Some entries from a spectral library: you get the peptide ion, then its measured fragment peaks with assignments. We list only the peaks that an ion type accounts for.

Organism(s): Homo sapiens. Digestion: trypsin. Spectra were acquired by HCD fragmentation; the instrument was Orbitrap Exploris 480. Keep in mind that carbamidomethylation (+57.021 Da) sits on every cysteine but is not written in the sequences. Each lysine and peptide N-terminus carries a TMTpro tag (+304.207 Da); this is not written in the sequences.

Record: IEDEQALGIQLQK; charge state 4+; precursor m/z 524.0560
[451.321,100] = y1;
[662.369,75] = b3;
[579.378,67] = y2;
[418.299,50] = b1;
[547.343,41] = b2;
[791.414,40] = b4;
[692.464,36] = y3;
[562.353,30] = y2-NH3;
[242.151,28] = internal IQ;
[299.171,25] = internal GIQ;
[245.078,21] = internal ED;
[171.114,20] = internal LG;
[990.500,19] = b6;
[143.118,17] = internal LG-CO;
[803.496,16] = y4-NH3;
[919.473,13] = b5;
[820.524,12] = y4;
[412.256,12] = internal LGIQ;
[305.214,12] = cleaved tag;
[390.302,11] = a1;
[281.681,10] = y2-NH3(2+)
Probability: 90%

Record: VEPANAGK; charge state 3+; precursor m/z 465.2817
[533.326,100] = b2;
[508.342,65] = y2;
[701.416,31] = b4;
[404.284,27] = b1;
[451.322,24] = y1;
[579.380,22] = y3;
[283.140,16] = internal PAN;
[693.422,11] = y4;
[676.396,10] = y4-NH3;
[158.093,9] = internal AN-CO;
[305.215,7] = cleaved tag;
[673.423,7] = a4;
[815.460,7] = b5;
[141.102,6] = internal PA-CO;
[186.089,6] = internal AN;
[515.316,6] = b2-H2O;
[505.332,5] = a2;
[747.435,5] = y5-NH3;
[169.098,5] = internal PA;
[422.746,4] = y6-NH3(2+);
[376.289,4] = a1
Probability: 99%

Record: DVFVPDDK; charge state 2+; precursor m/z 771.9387
[778.427,100] = y4;
[765.448,71] = b4;
[666.380,43] = b3;
[420.242,31] = b1;
[451.321,26] = y1;
[566.348,19] = y2;
[519.312,16] = b2;
[877.502,15] = y5;
[1092.558,15] = b7;
[779.441,13] = y4 13C;
[977.535,12] = b6;
[737.461,11] = a4;
[1024.568,9] = y6;
[1123.636,8] = y7;
[638.386,8] = a3;
[305.214,5] = cleaved tag
Probability: 99%

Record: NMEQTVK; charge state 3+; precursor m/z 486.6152
[451.320,100] = y1;
[550.298,54] = b2;
[679.341,51] = b3;
[419.258,50] = b1;
[550.391,31] = y2;
[807.399,16] = b4;
[890.432,10] = b5-H2O;
[522.303,9] = a2;
[762.470,5] = y4-NH3;
[305.215,5] = cleaved tag;
[381.246,5] = y4-H2O(2+);
[908.446,5] = b5;
[651.348,4] = a3;
[275.699,3] = y2(2+);
[261.089,3] = internal ME
Probability: 99%